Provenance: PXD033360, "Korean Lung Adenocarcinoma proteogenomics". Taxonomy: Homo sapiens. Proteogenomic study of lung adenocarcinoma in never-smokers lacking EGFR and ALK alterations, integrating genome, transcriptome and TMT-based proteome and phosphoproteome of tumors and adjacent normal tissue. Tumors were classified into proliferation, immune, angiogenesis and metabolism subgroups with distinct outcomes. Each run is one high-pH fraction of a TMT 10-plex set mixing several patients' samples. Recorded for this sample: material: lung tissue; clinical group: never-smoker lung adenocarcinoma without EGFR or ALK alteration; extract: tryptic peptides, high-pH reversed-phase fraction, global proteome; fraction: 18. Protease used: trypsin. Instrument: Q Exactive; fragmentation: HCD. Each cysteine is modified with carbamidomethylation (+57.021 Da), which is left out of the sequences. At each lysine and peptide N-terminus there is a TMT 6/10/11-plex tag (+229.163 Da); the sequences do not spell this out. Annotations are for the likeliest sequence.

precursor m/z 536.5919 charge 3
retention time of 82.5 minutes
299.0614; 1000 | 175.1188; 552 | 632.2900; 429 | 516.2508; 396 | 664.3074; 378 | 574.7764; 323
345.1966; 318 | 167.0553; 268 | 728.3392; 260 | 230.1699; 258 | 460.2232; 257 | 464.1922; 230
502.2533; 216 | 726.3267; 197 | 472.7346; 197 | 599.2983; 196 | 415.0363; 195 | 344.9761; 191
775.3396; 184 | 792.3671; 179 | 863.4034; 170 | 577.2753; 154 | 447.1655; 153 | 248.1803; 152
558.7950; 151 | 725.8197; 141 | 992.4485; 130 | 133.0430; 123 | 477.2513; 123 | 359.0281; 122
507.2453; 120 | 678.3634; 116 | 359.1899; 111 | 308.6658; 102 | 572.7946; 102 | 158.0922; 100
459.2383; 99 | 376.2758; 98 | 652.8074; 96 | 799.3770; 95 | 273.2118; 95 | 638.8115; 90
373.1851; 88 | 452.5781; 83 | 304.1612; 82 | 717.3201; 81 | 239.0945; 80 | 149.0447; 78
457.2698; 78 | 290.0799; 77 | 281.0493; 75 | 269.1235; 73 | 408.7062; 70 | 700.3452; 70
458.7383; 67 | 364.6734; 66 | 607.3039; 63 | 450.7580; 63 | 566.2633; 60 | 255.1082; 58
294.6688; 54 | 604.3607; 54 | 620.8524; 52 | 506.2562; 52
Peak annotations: 175.1188 = y1 | 304.1612 = y2 | 464.1922 = y3 | 577.2753 = y4 | 664.3074 = y5 | 792.3671 = y6 | 863.4034 = y7 | 992.4485 = y8 | 574.7764 = y9(2+) | 632.2900 = y10(2+) | 345.1966 = b1 | 460.2232 = b2 | 308.6658 = b3(2+) | 373.1851 = b4(2+) | 408.7062 = b5(2+) | 472.7346 = b6(2+) | 516.2508 = b7(2+) | 572.7946 = b8(2+) | 652.8074 = b9(2+) | 158.0922 = y1-17 | 447.1655 = y3-17 | 775.3396 = y6-17 | 566.2633 = y9-17(2+) | 599.2983 = b3-17 | 728.3392 = b4-17 | 364.6734 = b4-17(2+) | 799.3770 = b5-17 | 507.2453 = b7-18(2+) | 290.0799 = int. CE | 133.0430 = Imm-C(cam) | 230.1699 = tag ion
Best hit: DDREAQSICER
Reliability: very strong, 99%
Molecular formula: C60[13C]4H107N20[15N]O25S | Mass error: -2.1 ppm | Explained intensity: 57% | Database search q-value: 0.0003 | Order not fixed by the main ion series: none